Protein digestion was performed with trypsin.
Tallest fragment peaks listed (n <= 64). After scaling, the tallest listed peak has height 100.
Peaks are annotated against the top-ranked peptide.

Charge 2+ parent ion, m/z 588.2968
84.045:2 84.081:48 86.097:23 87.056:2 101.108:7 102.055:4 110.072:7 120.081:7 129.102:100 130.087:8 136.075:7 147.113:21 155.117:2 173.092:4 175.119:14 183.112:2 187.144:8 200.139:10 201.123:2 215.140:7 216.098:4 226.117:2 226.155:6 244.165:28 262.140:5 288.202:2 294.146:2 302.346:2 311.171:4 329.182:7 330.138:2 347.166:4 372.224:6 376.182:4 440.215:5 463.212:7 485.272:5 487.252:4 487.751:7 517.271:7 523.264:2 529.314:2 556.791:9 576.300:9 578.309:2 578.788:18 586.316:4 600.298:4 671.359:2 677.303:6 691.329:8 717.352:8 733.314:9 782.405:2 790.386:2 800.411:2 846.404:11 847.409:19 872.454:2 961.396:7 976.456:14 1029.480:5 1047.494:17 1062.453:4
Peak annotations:
ion	m/z
immonium E-H2O	84.045
immonium K-NH3	84.081
immonium L/I	86.097
immonium N	87.056
a1	101.108
immonium E	102.055
y1-H2O	129.102
y1-NH3	130.087
y1	147.113
b2-NH3	183.112
b2	200.139
y2	262.140
b3-H2O	311.171
b3	329.182
y3	376.182
y4	463.212
b5	485.272
y5	576.300
b6	600.298
y6	691.329
b8-H2O	782.405
y7	790.386
b8	800.411
y8	847.409
y9	976.456
b10	1029.480
y10	1047.494
ID: KAEGVDLSNDK (almost certain, 99%)
Calculated monoisotopic mass: 1174.5830 Da
Precursor mass error: -3.3 ppm
Explained intensity: 61%
Cleavages seen: 10 of 10
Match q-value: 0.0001
Observed mass: 1174.579 Da
Residues whose order the peaks leave open: none